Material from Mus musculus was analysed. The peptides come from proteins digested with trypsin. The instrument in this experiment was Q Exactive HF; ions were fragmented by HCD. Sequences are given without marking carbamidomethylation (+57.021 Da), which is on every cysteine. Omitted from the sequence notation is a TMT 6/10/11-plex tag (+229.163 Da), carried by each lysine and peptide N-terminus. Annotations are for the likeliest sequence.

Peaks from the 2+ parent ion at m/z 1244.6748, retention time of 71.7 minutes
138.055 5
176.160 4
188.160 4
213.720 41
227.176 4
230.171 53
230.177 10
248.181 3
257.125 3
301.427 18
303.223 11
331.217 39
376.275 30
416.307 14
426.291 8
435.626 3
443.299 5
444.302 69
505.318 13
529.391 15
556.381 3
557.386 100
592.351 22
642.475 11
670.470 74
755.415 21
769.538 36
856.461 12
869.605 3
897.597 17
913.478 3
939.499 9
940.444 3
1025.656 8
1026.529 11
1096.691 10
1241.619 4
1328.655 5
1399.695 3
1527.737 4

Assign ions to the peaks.
557.386,b3
670.470,b4
444.302,b2
230.171,intact tag
331.217,b1
769.538,b5
376.275,y1
592.351,y3
755.415,y4
897.597,b6
529.391,a3
416.307,a2
505.318,y2
856.461,y5
1026.529,y7-CH4SO
642.475,a4
303.223,a1
1096.691,b8
939.499,y6-CH4SO
1025.656,b7
426.291,b2-H2O
1328.655,y10-CH4SO
1241.619,y9-CH4SO
227.176,int. LL
257.125,int. QQ
1399.695,y11-CH4SO
869.605,a6

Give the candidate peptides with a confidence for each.
TLLLVQQASSQSM[Oxidation]TYSEK (high)

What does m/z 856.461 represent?
The m/z 856.461 peak is y5, meaning the last 5 residues (TYSEK), charge 1+.